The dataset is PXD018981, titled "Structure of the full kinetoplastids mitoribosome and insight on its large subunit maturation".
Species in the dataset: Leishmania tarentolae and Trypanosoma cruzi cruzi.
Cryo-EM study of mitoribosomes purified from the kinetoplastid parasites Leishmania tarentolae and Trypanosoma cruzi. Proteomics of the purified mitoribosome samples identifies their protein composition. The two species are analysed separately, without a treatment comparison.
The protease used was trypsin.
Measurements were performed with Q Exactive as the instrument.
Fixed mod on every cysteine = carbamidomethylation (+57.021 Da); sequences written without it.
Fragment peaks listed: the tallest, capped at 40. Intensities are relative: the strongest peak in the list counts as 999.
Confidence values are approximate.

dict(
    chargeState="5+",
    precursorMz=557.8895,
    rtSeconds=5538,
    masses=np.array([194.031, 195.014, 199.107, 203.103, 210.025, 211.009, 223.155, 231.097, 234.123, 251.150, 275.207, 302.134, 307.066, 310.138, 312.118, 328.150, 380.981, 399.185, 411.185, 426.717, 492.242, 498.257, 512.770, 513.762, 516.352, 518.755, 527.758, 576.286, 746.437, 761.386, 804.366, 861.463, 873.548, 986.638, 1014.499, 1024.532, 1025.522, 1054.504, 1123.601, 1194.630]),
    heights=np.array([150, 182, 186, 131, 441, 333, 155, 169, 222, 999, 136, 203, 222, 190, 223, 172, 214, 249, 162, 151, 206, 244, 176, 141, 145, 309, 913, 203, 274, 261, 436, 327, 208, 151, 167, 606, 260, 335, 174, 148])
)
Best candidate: LHTAGRTDMAPLPTEAVYDTEQLKK
Match confidence: 99%
PTMs: none | Monoisotopic mass: 2784.4116 Da | Precursor mass error: -0.2 ppm | Bond coverage: 13 of 24 | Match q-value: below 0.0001 | Protein match: pyruvate dehydrogenase (acetyl-transferring) (LtaPh_1813400, A0A640KF87) | Position in protein: 25-49 | Protein's organism: Leishmania tarentolae | Precursor neutral mass: 2784.411 Da
Ions assigned:
  199.107 int(PT)
  203.103 int(TE-CO)
  223.155 a2
  231.097 int(TE)
  251.150 b2
  275.207 y2
  302.134 int(TEA)
  310.138 int(PTE-H2O)
  328.150 int(PTE)
  399.185 int(PTEA)
  426.717 b8++
  492.242 b9++
  498.257 int(PTEAV)
  512.770 y8++
  516.352 y4
  518.755 b10-H2O++
  527.758 b10++
  576.286 b11++
  746.437 y6
  761.386 y13++
  861.463 y7
  1024.532 y8
  1054.504 b10
  1123.601 y9
  1194.630 y10